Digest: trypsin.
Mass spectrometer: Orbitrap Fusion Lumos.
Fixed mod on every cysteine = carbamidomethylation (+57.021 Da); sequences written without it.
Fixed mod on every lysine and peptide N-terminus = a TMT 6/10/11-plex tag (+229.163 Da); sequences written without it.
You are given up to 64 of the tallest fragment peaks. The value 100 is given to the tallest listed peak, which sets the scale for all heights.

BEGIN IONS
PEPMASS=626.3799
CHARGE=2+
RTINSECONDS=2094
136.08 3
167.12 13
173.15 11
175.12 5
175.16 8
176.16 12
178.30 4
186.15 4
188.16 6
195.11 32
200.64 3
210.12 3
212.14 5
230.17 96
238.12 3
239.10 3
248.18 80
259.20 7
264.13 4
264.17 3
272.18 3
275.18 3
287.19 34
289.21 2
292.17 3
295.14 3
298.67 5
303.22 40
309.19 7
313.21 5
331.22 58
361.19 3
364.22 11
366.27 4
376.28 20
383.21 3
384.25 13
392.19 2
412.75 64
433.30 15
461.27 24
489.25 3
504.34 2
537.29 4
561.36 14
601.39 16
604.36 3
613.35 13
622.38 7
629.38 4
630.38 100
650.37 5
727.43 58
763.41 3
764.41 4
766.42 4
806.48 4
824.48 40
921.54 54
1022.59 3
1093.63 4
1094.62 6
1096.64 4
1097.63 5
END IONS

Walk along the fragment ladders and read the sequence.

The precursor has m/z 626.3799 and charge 2+, which gives a neutral mass of 1250.745 Da.

y series, C-terminal residue first, counted from water plus a proton (19.018):
y1 376.28: +357.26 = K(+229.16)
y2 433.30: +57.02 = G
y3 561.36: +128.06 = Q
y4 630.38: +69.02 = S(-18.01)
y5 727.43: +97.05 = P
y6 824.48: +97.05 = P
y7 921.54: +97.06 = P
From the final y ion to the whole peptide (MH+): 330.21 = T with the terminal +229.16

The b-ion series, read from the N-terminus, with a start of 1.007 (one proton):
b1 331.22: +330.21 = T with the terminal +229.16
b? 622.38: +291.16 = a stretch of undetermined residues

Spectrum assigned to TPPPS(-18.01)QGK (calc. 1250.739 Da).

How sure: good
Interpreted peaks:
y1 +K 376.28
y2 +G 433.30
y3 +Q 561.36
y4 +S(-18.01) 630.38
y5 +P 727.43
y5^2 364.22
y6 +P 824.48
y6^2 412.75
y7 +P 921.54
y7^2 461.27
b1 +T 331.22
b4 +PPP 622.38
y4-NH3 613.35
y6-H2O 806.48
b4-H2O 604.36
a1 303.22
int(PP-CO) 167.12
int(PP) 195.11
int(PPS(-18.01)) 264.13
int(PPP) 292.17
int(PS(-18.01)Q) 295.14
int(PPPS(-18.01)) 361.19
int(PPS(-18.01)Q) 392.19
int(PPPS(-18.01)Q) 489.25
cleaved tag 230.17